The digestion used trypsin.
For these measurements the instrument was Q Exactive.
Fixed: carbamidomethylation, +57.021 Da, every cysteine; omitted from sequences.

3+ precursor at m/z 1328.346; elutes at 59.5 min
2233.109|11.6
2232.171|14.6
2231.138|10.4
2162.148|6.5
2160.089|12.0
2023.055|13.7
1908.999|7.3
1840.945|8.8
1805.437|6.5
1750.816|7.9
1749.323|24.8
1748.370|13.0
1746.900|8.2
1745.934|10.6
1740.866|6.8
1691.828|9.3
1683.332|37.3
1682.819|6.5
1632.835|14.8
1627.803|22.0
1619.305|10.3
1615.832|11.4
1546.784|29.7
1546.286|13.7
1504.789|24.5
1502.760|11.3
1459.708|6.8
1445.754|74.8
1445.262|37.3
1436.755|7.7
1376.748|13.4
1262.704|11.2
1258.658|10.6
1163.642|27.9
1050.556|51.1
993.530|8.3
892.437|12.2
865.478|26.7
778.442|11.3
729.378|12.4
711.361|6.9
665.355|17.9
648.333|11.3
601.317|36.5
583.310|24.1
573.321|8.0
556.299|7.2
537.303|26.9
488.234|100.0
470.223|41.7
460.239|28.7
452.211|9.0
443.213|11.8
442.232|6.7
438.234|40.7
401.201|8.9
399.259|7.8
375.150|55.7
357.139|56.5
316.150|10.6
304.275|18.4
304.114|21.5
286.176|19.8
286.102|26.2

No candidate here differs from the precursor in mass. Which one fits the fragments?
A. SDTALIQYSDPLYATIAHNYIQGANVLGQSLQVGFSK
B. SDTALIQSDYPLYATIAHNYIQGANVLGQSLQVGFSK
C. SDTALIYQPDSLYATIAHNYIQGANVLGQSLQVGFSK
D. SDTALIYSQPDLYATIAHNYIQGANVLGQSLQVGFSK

A, SDTALIQYSDPLYATIAHNYIQGANVLGQSLQVGFSK. Per candidate, the matched b and y ions number 29 for A, 26 for B, 25 for C and 24 for D.

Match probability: 99%
Peak assignments:
m/z 286.102: b3-H2O
m/z 286.176: internal TAL
m/z 304.114: b3
m/z 357.139: b4-H2O
m/z 375.150: b4
m/z 399.259: internal TALI
m/z 401.201: internal DTAL
m/z 438.234: y4
m/z 460.239: a5
m/z 470.223: b5-H2O
m/z 488.234: b5
m/z 537.303: y5
m/z 573.321: y11-H2O^2
m/z 583.310: b6-H2O
m/z 601.317: b6
m/z 648.333: y6-NH3
m/z 665.355: y6
m/z 711.361: b7-H2O
m/z 729.378: b7
m/z 778.442: y7
m/z 865.478: y8
m/z 892.437: b8
m/z 993.530: y9
m/z 1050.556: y10
m/z 1163.642: y11
m/z 1258.658: y24^2
m/z 1262.704: y12
m/z 1376.748: y13
m/z 1436.755: y27-NH3^2
m/z 1445.262: y27^2
m/z 1445.754: y27^2 iso1
m/z 1502.760: y28^2
m/z 1504.789: y15
m/z 1546.286: y29^2
m/z 1546.784: y29^2 iso1
m/z 1615.832: y16-NH3
m/z 1619.305: y30-NH3^2
m/z 1627.803: y30^2
m/z 1682.819: y31-H2O^2
m/z 1683.332: y31-NH3^2
m/z 1691.828: y31^2
m/z 1745.934: y17
m/z 1748.370: y32^2
m/z 1908.999: y18
m/z 2023.055: y19
m/z 2160.089: y20
m/z 2231.138: y21